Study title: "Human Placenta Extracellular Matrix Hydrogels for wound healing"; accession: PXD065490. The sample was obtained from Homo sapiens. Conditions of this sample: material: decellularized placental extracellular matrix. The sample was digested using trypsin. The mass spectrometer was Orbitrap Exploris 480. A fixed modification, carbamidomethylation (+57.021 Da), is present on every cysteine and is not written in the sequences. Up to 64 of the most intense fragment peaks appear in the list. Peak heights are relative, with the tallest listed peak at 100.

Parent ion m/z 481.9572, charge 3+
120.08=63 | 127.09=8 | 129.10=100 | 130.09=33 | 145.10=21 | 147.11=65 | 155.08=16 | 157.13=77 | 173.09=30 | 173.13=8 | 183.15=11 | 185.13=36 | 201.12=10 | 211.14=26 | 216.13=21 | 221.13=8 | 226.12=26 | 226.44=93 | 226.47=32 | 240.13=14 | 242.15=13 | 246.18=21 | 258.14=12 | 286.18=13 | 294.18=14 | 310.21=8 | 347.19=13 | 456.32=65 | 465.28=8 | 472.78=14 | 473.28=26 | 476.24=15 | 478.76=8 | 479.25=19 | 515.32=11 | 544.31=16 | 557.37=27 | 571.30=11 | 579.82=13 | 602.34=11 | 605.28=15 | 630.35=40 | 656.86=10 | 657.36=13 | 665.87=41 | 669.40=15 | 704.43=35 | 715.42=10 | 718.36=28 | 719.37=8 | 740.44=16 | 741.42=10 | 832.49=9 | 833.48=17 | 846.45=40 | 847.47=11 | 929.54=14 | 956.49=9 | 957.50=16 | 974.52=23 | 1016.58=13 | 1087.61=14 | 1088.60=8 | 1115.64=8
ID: ISKVSPGAFTPLVK
Chance of being right: 0.99
Formula: C68H114N16O18; Calculated monoisotopic mass: 1442.8497 Da; Precursor error: +0.0 ppm; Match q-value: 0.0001; Neutral mass: 1442.850 Da; Stretches of unproven order: I1-S2, P11-L12
Labelled peaks:
y1	147.11
y2	246.18
y4	456.32
y5	557.37
y6	704.43
y8	832.49
y9	929.54
y9++	465.28
y10	1016.58
y11	1115.64
b2	201.12
b5	515.32
b7	669.40
b8	740.44
y1-H2O	129.10
y1-NH3	130.09
a2	173.13
int PGA	226.12
int PLV	310.21
imm(F)	120.08
Likely also present: LATALQKLEEAEK (3+, m/z 481.94): b2 185.13, b3 286.18, y3 347.19, y4 476.24, y5 605.28, y6 718.36, y7 846.45